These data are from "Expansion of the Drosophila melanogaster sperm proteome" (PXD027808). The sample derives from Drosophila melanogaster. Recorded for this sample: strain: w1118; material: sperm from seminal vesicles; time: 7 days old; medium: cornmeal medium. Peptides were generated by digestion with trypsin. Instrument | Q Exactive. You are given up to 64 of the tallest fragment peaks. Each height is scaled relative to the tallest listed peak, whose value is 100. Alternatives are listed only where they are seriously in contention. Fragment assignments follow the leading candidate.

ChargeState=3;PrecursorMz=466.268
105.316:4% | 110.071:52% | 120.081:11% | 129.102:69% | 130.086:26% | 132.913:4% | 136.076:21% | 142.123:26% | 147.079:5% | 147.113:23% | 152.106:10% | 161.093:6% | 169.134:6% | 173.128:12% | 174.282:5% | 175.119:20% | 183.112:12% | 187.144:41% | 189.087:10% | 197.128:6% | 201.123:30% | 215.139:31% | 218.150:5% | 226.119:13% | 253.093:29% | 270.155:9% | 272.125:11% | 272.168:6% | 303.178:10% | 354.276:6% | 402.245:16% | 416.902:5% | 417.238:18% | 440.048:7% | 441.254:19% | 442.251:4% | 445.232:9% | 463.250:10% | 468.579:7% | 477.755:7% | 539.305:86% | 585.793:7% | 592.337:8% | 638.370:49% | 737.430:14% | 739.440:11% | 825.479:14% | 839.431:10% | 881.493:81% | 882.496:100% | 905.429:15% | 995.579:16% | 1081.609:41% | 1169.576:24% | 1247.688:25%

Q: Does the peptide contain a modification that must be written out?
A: No reportable modification.

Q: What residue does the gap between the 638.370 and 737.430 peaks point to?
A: Difference 99.060, in line with valine (V) (residue mass 99.068).

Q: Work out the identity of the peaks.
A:
mz,ion
175.119,y1+
303.178,y2+
402.245,y3+
539.305,y4+
270.155,y4++
638.370,y5+
737.430,y6+
881.493,y8+
441.254,y8++
1081.609,y10+
215.139,b2+
197.128,b2-H2O+
187.144,a2+
161.093,internal TS-CO
173.128,internal SL-CO
183.112,internal SL-H2O
189.087,internal TS
201.123,internal SL
110.071,H immonium

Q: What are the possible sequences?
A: LTTSLGSVVHVQR
Match probability: 99%